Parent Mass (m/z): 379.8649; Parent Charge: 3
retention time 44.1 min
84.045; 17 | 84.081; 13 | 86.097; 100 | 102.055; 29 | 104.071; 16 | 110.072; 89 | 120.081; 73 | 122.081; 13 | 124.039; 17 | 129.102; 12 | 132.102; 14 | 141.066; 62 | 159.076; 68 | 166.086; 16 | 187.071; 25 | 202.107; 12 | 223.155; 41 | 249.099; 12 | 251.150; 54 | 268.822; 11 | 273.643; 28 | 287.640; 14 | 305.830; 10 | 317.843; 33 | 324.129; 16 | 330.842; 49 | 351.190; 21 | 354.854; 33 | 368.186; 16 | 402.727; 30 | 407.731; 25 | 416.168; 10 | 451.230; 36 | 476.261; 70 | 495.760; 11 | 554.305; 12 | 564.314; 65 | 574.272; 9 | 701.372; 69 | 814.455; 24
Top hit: GEHLHIREF [very strong]
Chemical formula: C51H76N16O14 | Calculated monoisotopic mass: 1136.5727 Da | Error: +0.2 ppm | Explained intensity: 70% | Bonds covered: 6 of 8 | Protein match: Mitogen-activated protein kinase kinase kinase 14 (MAP3K14, Q99558) | Protein positions: 870-878 | Protein's organism: Homo sapiens | Precursor neutral mass: 1136.573 Da | Order not fixed by the main ion series: G1-E2, R7-E8
Ions assigned: 84.05 = imm. E-H2O, 86.10 = imm. L/I, 102.06 = imm. E, 110.07 = imm. H, 120.08 = imm. F, 159.08 = a2+, 166.09 = y1+, 187.07 = b2+, 223.16 = int. HL-CO, 251.15 = int. HL, 287.64 = b5++, 317.84 = y7+++, 324.13 = b3+, 351.19 = y5++, 407.73 = y6++, 451.23 = y3+, 476.26 = y7++, 564.31 = y4+, 574.27 = b5+, 701.37 = y5+, 814.46 = y6+

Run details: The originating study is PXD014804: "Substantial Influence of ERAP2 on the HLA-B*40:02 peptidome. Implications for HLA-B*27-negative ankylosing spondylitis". Sample organism: Homo sapiens. Recorded for this sample: strain: HMy2.C1R transfected with HLA-B*40:02; material: B lymphoblastoid cells; extract: HLA class I-bound peptides (W6/32 immunoaffinity, acid elution). No digest: the peptides were measured without adding a protease. Tandem mass spectra were obtained on Q Exactive by means of HCD fragmentation.